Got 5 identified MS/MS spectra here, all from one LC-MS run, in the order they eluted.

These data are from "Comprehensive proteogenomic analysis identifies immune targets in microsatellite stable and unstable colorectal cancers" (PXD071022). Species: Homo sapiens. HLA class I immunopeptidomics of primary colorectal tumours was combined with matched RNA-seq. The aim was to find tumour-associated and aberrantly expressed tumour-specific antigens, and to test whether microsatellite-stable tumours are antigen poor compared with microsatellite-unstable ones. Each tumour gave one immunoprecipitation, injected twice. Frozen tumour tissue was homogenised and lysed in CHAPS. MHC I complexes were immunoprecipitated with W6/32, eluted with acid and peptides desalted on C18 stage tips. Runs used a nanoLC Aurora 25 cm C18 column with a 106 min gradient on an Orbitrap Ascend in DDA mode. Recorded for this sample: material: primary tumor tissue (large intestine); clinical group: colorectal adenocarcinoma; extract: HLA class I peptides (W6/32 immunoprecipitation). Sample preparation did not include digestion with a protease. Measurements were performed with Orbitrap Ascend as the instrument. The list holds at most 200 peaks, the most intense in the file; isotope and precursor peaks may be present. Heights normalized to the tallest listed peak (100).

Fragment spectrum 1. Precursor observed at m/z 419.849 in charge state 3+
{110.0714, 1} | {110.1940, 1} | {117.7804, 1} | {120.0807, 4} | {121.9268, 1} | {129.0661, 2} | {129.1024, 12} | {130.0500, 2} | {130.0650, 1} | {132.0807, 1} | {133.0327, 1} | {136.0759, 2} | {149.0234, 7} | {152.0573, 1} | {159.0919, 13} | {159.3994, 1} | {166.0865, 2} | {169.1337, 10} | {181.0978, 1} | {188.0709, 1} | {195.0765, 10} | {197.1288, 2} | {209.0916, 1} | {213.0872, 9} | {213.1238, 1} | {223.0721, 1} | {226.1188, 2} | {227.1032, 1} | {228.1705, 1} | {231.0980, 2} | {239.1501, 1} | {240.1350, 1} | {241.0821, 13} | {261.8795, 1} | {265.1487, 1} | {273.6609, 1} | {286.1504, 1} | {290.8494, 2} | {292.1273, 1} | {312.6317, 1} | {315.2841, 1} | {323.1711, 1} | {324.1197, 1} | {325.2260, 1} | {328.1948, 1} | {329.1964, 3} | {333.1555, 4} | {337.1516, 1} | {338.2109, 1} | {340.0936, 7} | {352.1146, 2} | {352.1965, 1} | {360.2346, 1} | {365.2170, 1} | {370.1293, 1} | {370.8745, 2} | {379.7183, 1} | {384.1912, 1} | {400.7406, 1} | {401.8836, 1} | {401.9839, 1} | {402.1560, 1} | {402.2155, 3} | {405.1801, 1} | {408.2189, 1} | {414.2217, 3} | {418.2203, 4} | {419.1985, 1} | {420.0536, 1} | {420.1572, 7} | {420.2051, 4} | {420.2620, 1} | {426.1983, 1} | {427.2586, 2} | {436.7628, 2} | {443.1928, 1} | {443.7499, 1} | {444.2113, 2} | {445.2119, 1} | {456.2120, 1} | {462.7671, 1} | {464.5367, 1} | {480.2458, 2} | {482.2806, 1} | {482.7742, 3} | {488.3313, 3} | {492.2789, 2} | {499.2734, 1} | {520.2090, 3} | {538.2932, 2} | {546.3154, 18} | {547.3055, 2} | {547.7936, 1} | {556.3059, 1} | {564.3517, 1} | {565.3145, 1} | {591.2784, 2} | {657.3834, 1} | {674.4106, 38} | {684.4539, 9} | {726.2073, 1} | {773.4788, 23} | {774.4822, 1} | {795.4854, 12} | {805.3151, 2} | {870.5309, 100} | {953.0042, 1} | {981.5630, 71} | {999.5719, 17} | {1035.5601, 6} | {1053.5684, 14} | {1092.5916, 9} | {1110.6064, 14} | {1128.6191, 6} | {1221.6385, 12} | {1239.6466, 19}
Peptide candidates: {"KEM(ox)DEEDKAF": "90%"}
Calculated monoisotopic mass: 1256.5231 Da; Backbone bonds with an ion: 5 of 9
Ion assignments: imm(F) at 120.0807, b4 at 520.2090, y4 at 480.2458, y1 at 166.0865, y5-18 at 591.2784, b4-64 at 456.2120, b2-18 at 240.1350, b3 at 405.1801, y3 at 365.2170
Looks chimeric with: EEEPVKKRGW (3+), giving y3 at 418.2203, y4 at 546.3154, y5 at 674.4106, y6 at 773.4788, y7 at 870.5309, y8 at 999.5719, b9 at 1053.5684, y9 at 1128.6191

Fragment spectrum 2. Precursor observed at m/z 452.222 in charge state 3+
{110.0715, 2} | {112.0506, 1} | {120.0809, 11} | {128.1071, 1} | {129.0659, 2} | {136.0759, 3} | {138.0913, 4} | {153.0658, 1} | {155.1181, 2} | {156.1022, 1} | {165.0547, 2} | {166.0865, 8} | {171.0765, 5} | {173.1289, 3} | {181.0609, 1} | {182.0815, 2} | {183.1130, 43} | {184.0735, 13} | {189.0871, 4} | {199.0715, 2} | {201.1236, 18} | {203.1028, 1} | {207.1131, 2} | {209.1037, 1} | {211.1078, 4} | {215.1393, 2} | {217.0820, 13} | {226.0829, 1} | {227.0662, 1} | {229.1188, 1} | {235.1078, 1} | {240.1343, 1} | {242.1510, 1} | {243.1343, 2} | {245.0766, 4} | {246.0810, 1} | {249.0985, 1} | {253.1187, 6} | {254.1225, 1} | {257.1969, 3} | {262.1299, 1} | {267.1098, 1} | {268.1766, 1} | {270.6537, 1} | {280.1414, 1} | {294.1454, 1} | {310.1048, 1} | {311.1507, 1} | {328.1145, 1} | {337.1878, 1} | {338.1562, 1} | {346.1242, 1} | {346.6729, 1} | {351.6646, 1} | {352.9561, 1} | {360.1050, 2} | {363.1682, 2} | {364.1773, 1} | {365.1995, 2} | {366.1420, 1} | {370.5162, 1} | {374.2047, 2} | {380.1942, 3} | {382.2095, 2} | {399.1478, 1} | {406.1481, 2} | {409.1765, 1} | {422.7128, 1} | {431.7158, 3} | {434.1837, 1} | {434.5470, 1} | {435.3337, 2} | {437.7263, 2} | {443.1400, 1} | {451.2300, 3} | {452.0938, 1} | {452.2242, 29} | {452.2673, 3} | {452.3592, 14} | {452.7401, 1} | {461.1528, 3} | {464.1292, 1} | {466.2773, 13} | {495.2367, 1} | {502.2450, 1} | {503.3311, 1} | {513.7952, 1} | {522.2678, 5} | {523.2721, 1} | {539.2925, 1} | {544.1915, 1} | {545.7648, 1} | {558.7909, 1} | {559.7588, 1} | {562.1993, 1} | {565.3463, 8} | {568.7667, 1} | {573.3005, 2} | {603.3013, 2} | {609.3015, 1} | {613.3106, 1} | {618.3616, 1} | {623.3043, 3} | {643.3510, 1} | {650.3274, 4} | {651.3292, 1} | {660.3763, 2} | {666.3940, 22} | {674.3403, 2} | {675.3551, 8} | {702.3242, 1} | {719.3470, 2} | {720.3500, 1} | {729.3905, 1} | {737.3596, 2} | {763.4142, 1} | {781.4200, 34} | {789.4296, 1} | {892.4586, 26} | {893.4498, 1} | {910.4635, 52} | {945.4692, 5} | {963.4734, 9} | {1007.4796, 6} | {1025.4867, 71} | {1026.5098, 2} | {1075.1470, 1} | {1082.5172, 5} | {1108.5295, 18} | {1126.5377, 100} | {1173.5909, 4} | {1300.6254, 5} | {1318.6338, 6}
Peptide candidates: {"EVTDEDTVKRY": "99%"}
Calculated monoisotopic mass: 1353.6412 Da; Backbone bonds with an ion: 9 of 10
Ion assignments: y9 at 1126.5377, y8 at 1025.4867, y7 at 910.4635, y6 at 781.4200, precursor^3 at 452.2242, y7-18 at 892.4586, y5 at 666.3940, y9-18 at 1108.5295, a2 at 201.1236, int. TD at 217.0820, y3 at 466.2773, y4 at 565.3463, y8-18 at 1007.4796, int. TD-28 at 189.0871, int. DE at 245.0766, b2-18 at 211.1078, imm(Y) at 136.0759, int. TDED at 461.1528, int. TD-18 at 199.0715, y1 at 182.0815, y6-18^2 at 382.2095, int. DED at 360.1050, b2 at 229.1188, int. TDE at 346.1242, y6-18 at 763.4142, y10^2 at 613.3106, int. TDE-18 at 328.1145, int. DE-18 at 227.0662, int. DE iso1 at 246.0810

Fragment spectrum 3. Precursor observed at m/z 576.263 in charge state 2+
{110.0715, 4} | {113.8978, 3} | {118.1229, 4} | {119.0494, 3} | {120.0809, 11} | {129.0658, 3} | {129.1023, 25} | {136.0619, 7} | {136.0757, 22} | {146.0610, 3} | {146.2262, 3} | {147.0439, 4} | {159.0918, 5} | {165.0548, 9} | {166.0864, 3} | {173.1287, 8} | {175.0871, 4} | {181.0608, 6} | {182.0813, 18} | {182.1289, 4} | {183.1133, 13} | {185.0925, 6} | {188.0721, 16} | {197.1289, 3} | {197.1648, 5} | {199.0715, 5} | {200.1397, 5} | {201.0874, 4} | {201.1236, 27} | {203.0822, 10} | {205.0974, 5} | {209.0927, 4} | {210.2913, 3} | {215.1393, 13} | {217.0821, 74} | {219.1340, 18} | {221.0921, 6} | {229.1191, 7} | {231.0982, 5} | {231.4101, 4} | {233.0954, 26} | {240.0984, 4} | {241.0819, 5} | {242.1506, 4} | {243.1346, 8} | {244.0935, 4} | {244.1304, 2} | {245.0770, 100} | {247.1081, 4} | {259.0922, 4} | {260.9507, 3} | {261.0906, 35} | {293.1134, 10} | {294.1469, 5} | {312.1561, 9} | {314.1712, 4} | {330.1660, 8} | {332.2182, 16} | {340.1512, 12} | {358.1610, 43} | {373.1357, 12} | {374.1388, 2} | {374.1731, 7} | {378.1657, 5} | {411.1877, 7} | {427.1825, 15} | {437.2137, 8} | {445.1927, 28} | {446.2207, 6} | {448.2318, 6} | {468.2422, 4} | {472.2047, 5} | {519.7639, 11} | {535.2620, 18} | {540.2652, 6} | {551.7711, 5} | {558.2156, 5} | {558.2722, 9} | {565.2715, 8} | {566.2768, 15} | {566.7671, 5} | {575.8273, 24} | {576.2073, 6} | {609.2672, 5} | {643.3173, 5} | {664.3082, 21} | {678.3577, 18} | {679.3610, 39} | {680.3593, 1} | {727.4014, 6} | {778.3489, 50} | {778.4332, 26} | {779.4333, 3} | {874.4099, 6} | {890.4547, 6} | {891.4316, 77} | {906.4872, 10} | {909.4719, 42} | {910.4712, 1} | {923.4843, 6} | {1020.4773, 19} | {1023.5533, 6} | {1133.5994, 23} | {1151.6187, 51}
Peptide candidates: {"MELNESSRW": "99%"}
Calculated monoisotopic mass: 1150.5077 Da; Backbone bonds with an ion: 7 of 8
Ion assignments: y7 at 891.4316, y6 at 778.3489, b2 at 261.0906, a2 at 233.0954, y5 at 664.3082, y8 at 1020.4773, y4 at 535.2620, y7-18^2 at 437.2137, b3 at 374.1731, y7^2 at 446.2207, y7-17 at 874.4099, y3 at 448.2318, y1 at 205.0974, imm(W) at 159.0918
Looks chimeric with: DEQVLQRDF (2+), giving y1 at 166.0864, b2 at 245.0770, b3 at 373.1357, b4 at 472.2047, y4 at 565.2715, y5 at 678.3577

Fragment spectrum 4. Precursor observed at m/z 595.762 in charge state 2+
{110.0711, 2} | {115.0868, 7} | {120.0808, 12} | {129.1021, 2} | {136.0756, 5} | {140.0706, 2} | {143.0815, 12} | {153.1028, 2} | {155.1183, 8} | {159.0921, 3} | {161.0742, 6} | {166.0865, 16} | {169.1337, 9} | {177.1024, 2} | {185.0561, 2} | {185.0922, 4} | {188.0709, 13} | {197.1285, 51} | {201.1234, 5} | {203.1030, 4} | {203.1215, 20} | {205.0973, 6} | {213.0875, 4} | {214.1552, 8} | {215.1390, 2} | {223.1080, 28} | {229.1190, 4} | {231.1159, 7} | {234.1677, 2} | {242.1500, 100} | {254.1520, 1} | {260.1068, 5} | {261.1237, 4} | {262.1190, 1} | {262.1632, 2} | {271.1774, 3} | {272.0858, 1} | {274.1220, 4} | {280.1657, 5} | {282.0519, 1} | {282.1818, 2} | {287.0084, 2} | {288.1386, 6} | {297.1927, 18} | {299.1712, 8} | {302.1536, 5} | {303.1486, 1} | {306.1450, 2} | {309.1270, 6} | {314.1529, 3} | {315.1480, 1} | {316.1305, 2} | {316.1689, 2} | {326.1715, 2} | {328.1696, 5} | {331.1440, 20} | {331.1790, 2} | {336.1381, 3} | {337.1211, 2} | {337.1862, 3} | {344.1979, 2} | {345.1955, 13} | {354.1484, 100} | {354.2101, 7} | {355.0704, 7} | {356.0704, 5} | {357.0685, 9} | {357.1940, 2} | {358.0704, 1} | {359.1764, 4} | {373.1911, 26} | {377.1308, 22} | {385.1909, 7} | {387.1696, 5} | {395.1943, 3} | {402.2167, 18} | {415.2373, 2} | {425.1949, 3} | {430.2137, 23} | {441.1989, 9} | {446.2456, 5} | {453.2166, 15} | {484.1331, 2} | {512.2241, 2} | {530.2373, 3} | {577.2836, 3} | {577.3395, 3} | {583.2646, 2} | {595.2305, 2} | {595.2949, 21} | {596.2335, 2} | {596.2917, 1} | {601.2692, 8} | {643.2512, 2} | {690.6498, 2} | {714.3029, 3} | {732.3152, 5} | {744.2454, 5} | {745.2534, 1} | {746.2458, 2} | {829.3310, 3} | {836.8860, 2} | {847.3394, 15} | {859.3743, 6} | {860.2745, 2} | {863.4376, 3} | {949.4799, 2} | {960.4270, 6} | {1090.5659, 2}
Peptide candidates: {"ETLDMASHTW": "90%"}
Calculated monoisotopic mass: 1189.5074 Da; Backbone bonds with an ion: 7 of 9
Ion assignments: y7 at 847.3394, b4-18 at 441.1989, y5 at 601.2692, y8 at 960.4270, y2-18 at 288.1386, y1 at 205.0973, y6 at 732.3152, a2 at 203.1030, b2-18 at 213.0875, y4 at 530.2373, y7-18 at 829.3310, imm(W) at 159.0921, y6-18 at 714.3029, y3-18 at 425.1949, y2 at 306.1450, b3-18 at 326.1715, y5-18 at 583.2646, y4-18 at 512.2241, imm(H) at 110.0711

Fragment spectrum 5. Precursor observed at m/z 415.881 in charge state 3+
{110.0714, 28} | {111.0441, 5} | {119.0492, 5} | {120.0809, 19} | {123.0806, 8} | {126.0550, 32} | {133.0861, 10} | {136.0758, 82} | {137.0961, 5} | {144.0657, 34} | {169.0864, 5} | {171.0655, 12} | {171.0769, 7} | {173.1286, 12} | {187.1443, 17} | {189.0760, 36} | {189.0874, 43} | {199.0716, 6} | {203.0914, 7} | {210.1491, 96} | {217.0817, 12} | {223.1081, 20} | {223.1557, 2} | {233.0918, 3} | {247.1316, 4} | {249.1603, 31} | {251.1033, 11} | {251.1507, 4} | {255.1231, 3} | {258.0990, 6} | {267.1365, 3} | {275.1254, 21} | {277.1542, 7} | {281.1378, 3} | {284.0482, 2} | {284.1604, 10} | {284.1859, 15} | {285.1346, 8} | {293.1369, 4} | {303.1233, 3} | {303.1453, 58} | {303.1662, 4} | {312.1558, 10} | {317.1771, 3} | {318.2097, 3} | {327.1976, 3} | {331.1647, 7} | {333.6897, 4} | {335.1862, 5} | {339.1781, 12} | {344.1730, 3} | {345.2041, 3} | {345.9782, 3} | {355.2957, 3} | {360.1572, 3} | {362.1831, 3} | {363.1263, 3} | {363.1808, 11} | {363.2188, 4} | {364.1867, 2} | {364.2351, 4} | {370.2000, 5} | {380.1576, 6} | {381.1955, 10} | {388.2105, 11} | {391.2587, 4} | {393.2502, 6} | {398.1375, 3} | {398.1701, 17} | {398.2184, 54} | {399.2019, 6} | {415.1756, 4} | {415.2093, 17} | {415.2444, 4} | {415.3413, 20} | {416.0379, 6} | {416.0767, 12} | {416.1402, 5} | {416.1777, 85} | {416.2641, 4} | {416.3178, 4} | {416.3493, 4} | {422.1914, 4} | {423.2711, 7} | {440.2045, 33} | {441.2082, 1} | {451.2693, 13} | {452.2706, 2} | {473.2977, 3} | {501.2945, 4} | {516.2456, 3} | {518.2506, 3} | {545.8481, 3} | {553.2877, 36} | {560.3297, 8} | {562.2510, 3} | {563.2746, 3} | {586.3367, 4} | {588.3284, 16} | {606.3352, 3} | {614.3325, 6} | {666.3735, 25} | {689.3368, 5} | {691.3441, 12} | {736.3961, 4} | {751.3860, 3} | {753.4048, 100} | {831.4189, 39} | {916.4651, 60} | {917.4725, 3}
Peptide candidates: {"DTIYSILHHF": "99%"}
Calculated monoisotopic mass: 1244.6190 Da; Backbone bonds with an ion: 7 of 9
Ion assignments: y6 at 753.4048, imm(Y) at 136.0758, y7 at 916.4651, y2 at 303.1453, a2 at 189.0874, y4 at 553.2877, y3 at 440.2045, imm(H) at 110.0714, y5 at 666.3735, imm(F) at 120.0809, int. SILH at 451.2693, b2 at 217.0817, int. LHH at 388.2105, b3-18 at 312.1558, y2-18 at 285.1346, b2-18 at 199.0716, y5^2 at 333.6897, int. ILHH at 501.2945, int. ILH at 364.2351, y3-18 at 422.1914, b5-18 at 562.2510, y7 iso1 at 917.4725, int. IYS at 364.1867, int. SILH iso1 at 452.2706, y3 iso1 at 441.2082